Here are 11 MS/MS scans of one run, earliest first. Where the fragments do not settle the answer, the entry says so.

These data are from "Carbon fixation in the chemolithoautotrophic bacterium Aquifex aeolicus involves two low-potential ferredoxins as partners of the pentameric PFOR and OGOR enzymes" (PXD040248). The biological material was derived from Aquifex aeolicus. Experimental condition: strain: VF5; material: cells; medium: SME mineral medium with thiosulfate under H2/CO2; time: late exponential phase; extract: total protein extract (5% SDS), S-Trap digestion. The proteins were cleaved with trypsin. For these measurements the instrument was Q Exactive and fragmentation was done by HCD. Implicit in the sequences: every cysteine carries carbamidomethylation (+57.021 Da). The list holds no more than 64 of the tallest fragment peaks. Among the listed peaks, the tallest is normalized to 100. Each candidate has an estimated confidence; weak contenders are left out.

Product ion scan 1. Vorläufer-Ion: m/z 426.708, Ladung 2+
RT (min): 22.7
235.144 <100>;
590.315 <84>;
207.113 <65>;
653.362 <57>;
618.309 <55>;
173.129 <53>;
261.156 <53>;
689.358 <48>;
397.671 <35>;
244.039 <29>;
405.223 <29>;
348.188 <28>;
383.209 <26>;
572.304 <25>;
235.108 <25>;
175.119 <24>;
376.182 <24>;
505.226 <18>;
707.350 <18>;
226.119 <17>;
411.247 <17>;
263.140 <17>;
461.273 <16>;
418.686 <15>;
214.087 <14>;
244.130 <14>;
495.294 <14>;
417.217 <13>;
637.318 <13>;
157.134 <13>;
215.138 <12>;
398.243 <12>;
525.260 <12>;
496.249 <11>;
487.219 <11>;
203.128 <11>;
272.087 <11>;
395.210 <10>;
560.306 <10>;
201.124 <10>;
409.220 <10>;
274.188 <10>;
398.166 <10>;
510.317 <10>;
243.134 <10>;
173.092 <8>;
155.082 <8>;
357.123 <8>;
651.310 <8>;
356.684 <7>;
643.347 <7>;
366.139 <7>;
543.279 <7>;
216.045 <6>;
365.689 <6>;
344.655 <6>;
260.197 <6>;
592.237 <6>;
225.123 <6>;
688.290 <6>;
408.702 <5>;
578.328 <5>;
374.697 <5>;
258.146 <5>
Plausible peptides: {"YALEN[+0.9840]NK": "firm, 98%"}
Elemental formula: C37H57N9O14
Explained intensity: 24%
Bonds covered: 4 of 6
Protein match: Isocitrate dehydrogenase [NADP] (icd, O67480)
Precursor neutral mass: 851.401 Da
Order not shown by the fragments: Y1-A2, N6-K7
Annotated peaks:
- 261.16: y2
- 376.18: y3
- 505.23: y4
- 618.31: y5
- 235.11: b2
- 348.19: b3
- 244.13: y2-17
- 487.22: y4-18
- 688.29: b6-18
- 207.11: a2

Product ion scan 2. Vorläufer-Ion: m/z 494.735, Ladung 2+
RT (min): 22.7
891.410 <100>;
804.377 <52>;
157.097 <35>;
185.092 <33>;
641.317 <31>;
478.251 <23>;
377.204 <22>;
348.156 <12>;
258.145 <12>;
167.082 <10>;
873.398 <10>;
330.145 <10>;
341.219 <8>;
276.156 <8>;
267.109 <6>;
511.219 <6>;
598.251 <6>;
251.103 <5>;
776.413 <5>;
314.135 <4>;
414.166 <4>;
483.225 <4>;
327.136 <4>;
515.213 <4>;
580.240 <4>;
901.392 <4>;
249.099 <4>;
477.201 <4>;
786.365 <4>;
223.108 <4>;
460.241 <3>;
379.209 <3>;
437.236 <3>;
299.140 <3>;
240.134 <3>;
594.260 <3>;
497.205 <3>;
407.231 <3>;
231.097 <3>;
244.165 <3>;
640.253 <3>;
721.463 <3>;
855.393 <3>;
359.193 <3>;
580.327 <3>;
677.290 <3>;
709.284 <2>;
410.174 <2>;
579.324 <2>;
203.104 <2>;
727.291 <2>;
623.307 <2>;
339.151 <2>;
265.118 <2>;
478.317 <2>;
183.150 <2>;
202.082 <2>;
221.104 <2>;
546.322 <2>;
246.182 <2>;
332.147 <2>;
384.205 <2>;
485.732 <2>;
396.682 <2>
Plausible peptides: {"PSYYTTEK": "firm, 99%"}
Elemental formula: C45H65N9O16
Explained intensity: 81%
Bonds covered: 6 of 7
Protein match: CoA-binding domain-containing protein (aq_1869, O67717)
Precursor neutral mass: 987.455 Da
Order not shown by the fragments: E7-K8
Annotated peaks:
- 276.16: y2
- 377.20: y3
- 478.25: y4
- 641.32: y5
- 804.38: y6
- 891.41: y7
- 185.09: b2
- 348.16: b3
- 511.22: b4
- 258.15: y2-18
- 359.19: y3-18
- 460.24: y4-18
- 623.31: y5-18
- 786.37: y6-18
- 873.40: y7-18
- 167.08: b2-18
- 330.15: b3-18
- 594.26: b5-18
- 157.10: a2
- 483.23: a4
- 485.73: p-18^2
- 203.10: int. TT
- 223.11: int. SY-28
- 231.10: int. TE
- 251.10: int. SY
- 265.12: int. YT
- 299.14: int. YY-28
- 314.14: int. TTE-18
- 327.14: int. YY
- 332.15: int. TTE
- 414.17: int. SYY
- 515.21: int. SYYT

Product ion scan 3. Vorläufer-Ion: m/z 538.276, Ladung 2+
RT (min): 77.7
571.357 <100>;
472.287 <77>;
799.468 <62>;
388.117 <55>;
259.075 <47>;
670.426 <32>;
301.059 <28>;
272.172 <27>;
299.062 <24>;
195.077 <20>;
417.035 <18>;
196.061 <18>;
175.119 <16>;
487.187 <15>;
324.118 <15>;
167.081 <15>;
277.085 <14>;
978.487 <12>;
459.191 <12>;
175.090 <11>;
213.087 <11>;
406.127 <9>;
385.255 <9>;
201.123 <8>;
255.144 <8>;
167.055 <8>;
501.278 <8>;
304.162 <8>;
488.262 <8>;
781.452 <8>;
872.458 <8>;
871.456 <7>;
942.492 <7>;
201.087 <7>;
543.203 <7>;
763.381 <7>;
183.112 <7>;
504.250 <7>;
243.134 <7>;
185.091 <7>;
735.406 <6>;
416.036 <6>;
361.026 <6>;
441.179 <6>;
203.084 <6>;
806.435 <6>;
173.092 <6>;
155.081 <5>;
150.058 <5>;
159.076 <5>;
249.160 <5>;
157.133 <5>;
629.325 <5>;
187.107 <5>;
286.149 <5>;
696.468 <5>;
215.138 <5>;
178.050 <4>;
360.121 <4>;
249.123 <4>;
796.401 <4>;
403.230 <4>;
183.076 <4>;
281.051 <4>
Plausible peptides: {"MAELYYGVK selected as M+2": "speculative, 35%"}
Precursor neutral mass: 1074.537 Da (M+2 peak)
Annotated peaks:
- 629.33: y5
- 871.46: y7
- 942.49: y8
- 203.08: b2
- 175.09: a2
- 872.46: y7 isotope

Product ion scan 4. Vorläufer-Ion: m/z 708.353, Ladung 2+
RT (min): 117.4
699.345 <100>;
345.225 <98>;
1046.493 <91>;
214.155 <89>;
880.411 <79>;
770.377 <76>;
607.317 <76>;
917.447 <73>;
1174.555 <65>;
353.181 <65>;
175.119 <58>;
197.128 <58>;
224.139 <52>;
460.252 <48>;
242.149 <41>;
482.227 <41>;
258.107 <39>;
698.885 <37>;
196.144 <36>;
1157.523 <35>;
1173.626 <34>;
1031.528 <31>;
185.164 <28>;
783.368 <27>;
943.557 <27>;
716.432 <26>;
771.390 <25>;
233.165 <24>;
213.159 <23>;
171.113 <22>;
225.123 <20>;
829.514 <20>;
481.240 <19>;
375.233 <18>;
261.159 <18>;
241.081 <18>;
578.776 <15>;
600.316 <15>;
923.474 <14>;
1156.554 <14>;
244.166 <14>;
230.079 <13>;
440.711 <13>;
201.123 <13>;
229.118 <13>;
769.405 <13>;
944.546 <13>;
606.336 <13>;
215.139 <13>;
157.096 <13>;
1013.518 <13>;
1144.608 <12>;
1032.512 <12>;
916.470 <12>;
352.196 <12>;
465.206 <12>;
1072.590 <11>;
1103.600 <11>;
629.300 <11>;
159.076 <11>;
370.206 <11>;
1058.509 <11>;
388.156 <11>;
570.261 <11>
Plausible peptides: {"QLQEFYFN[+0.9840]AVR": "firm, 99%"}
Elemental formula: C66H94N16O19
Explained intensity: 59%
Bonds covered: 8 of 10
Protein match: Probable branched-chain-amino-acid aminotransferase (ilvE, O67733)
Precursor neutral mass: 1414.691 Da
Order not shown by the fragments: Q1-L2, A9-V10
Annotated peaks:
- 175.12: y1
- 345.23: y3
- 460.25: y4
- 607.32: y5
- 770.38: y6
- 917.45: y7
- 1046.49: y8
- 1174.56: y9
- 242.15: b2
- 370.21: b3
- 1156.55: y9-18
- 1157.52: y9-17
- 578.78: y9-18^2
- 224.14: b2-18
- 225.12: b2-17
- 352.20: b3-18
- 353.18: b3-17
- 481.24: b4-18
- 482.23: b4-17
- 629.30: b5-17
- 214.16: a2
- 699.35: p-18^2
- 171.11: int. AV
- 258.11: int. QE

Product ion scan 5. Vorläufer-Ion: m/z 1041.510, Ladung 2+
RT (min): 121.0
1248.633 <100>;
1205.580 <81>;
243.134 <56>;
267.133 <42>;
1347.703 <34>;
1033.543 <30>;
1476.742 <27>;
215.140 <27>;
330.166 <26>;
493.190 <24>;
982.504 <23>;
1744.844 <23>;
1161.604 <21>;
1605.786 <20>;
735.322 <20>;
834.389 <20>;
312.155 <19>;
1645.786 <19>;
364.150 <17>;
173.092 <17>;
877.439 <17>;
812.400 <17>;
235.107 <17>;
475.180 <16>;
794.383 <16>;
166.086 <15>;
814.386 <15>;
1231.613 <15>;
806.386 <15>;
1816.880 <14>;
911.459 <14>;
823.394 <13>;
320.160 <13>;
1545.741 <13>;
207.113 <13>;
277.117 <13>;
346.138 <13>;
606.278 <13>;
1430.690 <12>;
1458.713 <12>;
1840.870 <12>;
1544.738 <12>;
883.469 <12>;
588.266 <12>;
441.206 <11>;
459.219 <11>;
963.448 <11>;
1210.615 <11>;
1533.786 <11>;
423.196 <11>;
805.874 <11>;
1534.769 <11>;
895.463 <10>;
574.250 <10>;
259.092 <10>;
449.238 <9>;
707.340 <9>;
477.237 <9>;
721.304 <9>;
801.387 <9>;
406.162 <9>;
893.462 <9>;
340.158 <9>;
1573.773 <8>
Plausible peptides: {"LESFEEVSQRPQNTVATF": "firm, 99%"}
Elemental formula: C91H140N24O32
Explained intensity: 76%
Bonds covered: 15 of 17
Protein match: Valine--tRNA ligase (valS, O67411)
Precursor neutral mass: 2081.005 Da
Order not shown by the fragments: L1-E2, P11-Q12
Annotated peaks:
- 166.09: y1
- 267.13: y2
- 877.44: y8
- 1033.54: y9
- 1161.60: y10
- 1248.63: y11
- 1347.70: y12
- 1476.74: y13
- 1605.79: y14
- 243.13: b2
- 330.17: b3
- 477.24: b4
- 606.28: b5
- 735.32: b6
- 834.39: b7
- 1205.58: b10
- 1430.69: b12
- 1544.74: b13
- 1645.79: b14
- 823.39: b14^2
- 1744.84: b15
- 320.16: y3-18
- 1231.61: y11-17
- 312.16: b3-18
- 459.22: b4-18
- 588.27: b5-18
- 707.34: b12-17^2
- 814.39: b14-18^2
- 215.14: a2
- 449.24: a4
- 173.09: int. AT
- 207.11: int. SF-28
- 235.11: int. SF
- 259.09: int. EE
- 277.12: int. FE
- 346.14: int. ESF-18
- 364.15: int. ESF
- 406.16: int. FEE
- 441.21: int. PQNT
- 493.19: int. ESFE
- 1545.74: b13 isotope

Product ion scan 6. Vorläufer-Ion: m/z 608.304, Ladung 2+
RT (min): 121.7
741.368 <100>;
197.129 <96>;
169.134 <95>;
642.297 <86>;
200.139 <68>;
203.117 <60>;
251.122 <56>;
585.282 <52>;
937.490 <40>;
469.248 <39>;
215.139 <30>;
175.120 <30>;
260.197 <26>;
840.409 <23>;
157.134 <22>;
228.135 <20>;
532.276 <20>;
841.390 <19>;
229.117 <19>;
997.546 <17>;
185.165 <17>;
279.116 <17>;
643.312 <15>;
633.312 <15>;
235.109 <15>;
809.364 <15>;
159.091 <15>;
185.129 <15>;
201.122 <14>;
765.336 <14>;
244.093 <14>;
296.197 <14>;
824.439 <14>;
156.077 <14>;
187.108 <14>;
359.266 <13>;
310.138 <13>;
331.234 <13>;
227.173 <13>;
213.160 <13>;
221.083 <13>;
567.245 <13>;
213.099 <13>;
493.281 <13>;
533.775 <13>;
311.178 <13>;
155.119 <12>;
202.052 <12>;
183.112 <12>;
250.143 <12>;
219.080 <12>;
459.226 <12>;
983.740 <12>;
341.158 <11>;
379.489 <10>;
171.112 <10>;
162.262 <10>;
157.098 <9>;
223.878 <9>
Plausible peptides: {"FMPVVGPFGAGH": "firm, 99%"}
Elemental formula: C58H82N14O13S
Explained intensity: 31%
Bonds covered: 7 of 11
Protein match: Bacteriocin (aq_1760, O67639)
Precursor neutral mass: 1214.593 Da
Order not shown by the fragments: F1-M2, P3-V4, P7-F8, G9-A10
Annotated peaks:
- 156.08: y1
- 213.10: y2
- 341.16: y4
- 585.28: y6
- 642.30: y7
- 741.37: y8
- 937.49: y10
- 469.25: y10^2
- 279.12: b2
- 251.12: a2
- 296.20: int. PVV

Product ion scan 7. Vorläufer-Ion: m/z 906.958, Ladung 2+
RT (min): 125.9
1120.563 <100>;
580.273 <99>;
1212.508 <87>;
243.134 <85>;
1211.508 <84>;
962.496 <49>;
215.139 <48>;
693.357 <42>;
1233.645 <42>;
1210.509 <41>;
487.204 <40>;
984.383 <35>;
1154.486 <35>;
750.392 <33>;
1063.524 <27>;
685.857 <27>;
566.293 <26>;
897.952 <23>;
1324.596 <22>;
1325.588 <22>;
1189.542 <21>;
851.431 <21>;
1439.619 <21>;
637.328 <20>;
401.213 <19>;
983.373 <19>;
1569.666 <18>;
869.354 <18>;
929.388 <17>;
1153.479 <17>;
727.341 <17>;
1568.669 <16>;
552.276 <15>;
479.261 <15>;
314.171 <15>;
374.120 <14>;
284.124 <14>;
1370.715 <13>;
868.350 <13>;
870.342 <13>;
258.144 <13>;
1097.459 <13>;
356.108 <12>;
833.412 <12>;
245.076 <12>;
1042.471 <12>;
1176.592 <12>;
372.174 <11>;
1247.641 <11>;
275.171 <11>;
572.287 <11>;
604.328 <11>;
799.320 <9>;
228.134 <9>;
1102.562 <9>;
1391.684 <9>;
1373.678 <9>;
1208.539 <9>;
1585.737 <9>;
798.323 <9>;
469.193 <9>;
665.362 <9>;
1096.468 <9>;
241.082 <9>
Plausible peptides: {"[+27.9949]-TLAEHIGTPDIASGFQK": "fair, 70%"}
Precursor neutral mass: 1811.901 Da
Annotated peaks:
- 275.17: y2
- 479.26: y4
- 566.29: y5
- 637.33: y6
- 962.50: y9
- 1120.56: y11
- 1233.65: y12
- 1370.72: y13
- 685.86: y13^2
- 243.13: b2
- 314.17: b3
- 580.27: b5
- 693.36: b6
- 851.43: b8
- 1176.59: b11
- 1247.64: b12
- 1391.68: b14
- 258.14: y2-17
- 1102.56: y11-18
- 552.28: y11-17^2
- 833.41: b8-18
- 1373.68: b14-18
- 215.14: a2
- 665.36: a6
- 897.95: p-18^2

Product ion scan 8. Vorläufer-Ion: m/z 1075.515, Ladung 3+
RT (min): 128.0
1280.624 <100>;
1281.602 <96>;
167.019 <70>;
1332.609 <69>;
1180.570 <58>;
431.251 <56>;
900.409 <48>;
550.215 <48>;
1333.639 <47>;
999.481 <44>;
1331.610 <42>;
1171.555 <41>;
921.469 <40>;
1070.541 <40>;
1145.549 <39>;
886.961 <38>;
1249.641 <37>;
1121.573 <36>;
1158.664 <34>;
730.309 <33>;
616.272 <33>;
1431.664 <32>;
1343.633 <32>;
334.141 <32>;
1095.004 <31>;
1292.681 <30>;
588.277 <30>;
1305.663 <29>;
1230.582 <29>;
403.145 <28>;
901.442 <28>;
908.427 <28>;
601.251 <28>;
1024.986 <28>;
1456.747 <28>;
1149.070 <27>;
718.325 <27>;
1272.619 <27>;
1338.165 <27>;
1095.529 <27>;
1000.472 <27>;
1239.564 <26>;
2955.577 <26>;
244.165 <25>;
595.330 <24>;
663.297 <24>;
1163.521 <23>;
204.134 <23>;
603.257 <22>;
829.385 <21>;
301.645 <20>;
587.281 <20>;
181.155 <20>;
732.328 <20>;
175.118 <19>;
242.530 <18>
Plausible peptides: {"DTGEFITVATTRPETM[+15.9949]LGDTAVAVNPNDDR selected as M+2": "good, 90%"}
Elemental formula: C134H216N38O52S
Explained intensity: 32%
Bonds covered: 13 of 29
Protein match: Valine--tRNA ligase (valS, O67411)
Precursor neutral mass: 3223.523 Da (M+2 peak)
Order not shown by the fragments: D1-E4, T7-V8, A9-L17, G18-D19, P26-D29
Annotated peaks:
- 175.12: y1
- 616.27: y5
- 730.31: y6
- 829.39: y7
- 900.41: y8
- 999.48: y9
- 1070.54: y10
- 1171.56: y11
- 1343.63: y13
- 1180.57: y22^2
- 1280.62: y24^2
- 403.15: b4
- 550.22: b5
- 663.30: b6
- 908.43: y17-18^2
- 334.14: int. GEF

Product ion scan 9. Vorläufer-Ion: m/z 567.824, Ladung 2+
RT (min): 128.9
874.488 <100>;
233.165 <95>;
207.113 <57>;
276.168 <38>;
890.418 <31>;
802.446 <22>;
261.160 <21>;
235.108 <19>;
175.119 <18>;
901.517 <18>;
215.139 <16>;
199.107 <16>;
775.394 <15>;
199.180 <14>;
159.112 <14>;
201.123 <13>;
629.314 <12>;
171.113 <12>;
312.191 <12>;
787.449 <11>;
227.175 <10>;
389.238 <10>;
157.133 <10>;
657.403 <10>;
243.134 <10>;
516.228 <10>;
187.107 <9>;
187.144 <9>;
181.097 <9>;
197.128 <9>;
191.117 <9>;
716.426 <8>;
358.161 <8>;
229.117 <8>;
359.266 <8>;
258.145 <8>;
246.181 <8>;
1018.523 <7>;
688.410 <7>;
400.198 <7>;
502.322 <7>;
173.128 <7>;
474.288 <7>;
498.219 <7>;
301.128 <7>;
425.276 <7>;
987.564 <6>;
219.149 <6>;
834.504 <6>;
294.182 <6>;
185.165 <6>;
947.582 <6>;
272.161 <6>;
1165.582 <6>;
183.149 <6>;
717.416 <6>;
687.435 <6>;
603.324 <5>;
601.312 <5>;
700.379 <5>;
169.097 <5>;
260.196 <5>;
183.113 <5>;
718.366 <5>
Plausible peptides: {"FISALEDLVK": "firm, 99%"}
Elemental formula: C53H87N11O16
Explained intensity: 32%
Bonds covered: 8 of 9
Protein match: Ferrochelatase (hemH, O67083)
Precursor neutral mass: 1133.633 Da
Order not shown by the fragments: V9-K10
Annotated peaks:
- 246.18: y2
- 359.27: y3
- 474.29: y4
- 603.32: y5
- 716.43: y6
- 787.45: y7
- 874.49: y8
- 987.56: y9
- 261.16: b2
- 233.17: a2
- 272.16: int. ISA
- 358.16: int. LED

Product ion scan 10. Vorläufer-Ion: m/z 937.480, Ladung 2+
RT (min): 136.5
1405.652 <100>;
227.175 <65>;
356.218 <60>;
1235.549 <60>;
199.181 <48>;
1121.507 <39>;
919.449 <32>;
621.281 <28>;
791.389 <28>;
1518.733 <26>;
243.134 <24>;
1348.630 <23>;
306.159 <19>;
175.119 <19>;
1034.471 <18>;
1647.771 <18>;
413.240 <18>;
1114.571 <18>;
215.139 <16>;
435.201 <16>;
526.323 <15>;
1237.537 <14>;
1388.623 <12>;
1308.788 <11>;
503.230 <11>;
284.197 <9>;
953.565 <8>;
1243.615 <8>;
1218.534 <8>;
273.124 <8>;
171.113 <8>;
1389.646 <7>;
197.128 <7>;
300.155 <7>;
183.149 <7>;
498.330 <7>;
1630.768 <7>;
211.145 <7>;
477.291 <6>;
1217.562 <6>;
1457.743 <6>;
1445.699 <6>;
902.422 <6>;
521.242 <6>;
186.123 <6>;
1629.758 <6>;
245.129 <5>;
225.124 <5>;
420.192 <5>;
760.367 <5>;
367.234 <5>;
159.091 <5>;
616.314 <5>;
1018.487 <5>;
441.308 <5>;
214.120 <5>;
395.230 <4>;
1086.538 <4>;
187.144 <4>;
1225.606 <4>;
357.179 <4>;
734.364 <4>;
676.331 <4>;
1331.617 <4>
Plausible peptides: {"ILEIGLNSDQGLWEMR": "firm, 99%"}
Elemental formula: C82H132N22O26S
Explained intensity: 77%
Bonds covered: 14 of 15
Protein match: Ferredoxin oxidoreductase beta subunit (forB1, O67255)
Precursor neutral mass: 1872.945 Da
Order not shown by the fragments: none
Annotated peaks:
- 175.12: y1
- 306.16: y2
- 435.20: y3
- 621.28: y4
- 734.36: y5
- 791.39: y6
- 919.45: y7
- 1034.47: y8
- 1121.51: y9
- 1235.55: y10
- 1348.63: y11
- 1405.65: y12
- 1518.73: y13
- 1647.77: y14
- 227.18: b2
- 356.22: b3
- 526.32: b5
- 902.42: y7-17
- 1388.62: y12-17
- 1629.76: y14-18
- 199.18: a2
- 498.33: a5
- 171.11: int. IG
- 215.14: int. LE-28
- 225.12: int. LE-18
- 243.13: int. LE
- 284.20: int. IGL
- 300.16: int. EIG
- 413.24: int. LEIG
- 159.09: immonium W
- 1630.77: y14-18 isotope

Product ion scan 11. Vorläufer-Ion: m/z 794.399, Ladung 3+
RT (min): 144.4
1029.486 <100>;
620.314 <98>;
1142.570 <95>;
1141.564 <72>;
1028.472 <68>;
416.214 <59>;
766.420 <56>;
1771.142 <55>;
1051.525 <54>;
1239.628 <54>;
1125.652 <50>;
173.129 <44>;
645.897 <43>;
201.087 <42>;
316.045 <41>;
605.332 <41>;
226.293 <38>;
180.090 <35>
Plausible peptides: {"DGVPHFLDFLPGVEDVINPDGK selected as M+1": "tentative, 60%"}
Precursor neutral mass: 2380.175 Da (M+1 peak)
Annotated peaks:
- 416.21: y4
- 1142.57: y11
- 1239.63: y12
- 620.31: y12^2
- 1028.47: b9
- 1141.56: b10